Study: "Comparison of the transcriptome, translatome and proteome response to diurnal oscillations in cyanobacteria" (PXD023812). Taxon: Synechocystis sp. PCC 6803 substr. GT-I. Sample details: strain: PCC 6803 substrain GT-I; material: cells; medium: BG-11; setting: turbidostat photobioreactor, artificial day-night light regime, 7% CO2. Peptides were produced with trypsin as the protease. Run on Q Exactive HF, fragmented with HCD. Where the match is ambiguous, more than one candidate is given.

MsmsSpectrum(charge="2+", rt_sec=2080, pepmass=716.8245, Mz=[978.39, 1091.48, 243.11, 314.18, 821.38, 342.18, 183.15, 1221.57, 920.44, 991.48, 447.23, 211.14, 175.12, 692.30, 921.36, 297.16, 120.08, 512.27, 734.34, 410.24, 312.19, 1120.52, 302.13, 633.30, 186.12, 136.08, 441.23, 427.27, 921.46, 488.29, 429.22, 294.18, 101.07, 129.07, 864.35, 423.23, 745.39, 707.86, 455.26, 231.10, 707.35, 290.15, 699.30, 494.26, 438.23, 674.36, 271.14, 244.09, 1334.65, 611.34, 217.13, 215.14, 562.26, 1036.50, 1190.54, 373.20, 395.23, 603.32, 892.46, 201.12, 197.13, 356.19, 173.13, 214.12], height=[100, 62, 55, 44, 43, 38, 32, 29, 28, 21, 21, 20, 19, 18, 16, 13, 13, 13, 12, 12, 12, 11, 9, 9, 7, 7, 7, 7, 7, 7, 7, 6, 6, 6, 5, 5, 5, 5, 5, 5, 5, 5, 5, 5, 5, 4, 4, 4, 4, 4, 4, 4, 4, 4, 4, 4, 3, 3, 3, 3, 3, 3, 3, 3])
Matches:
#1 AGNVIGGGDWSEDR: near certain
Modified residues: none | Elemental formula: C59H89N19O23 | Matched intensity: 47% | Backbone bonds with an ion: 8 of 13 | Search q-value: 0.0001 | Measured neutral mass: 1431.634 Da | Residues the ladder does not order: A1-G2, G8-D9, W10-E12
Labelled peaks:
mz,ion
978.39,y9
1091.48,y10
243.11,b3
314.18,a4
342.18,b4
175.12,y1
692.30,y5
186.12,internal NV-CO
427.27,a5
101.07,a2
129.07,b2
864.35,y7
455.26,b5
290.15,y2
438.23,b5-NH3
271.14,internal GNV
1190.54,y11
214.12,internal NV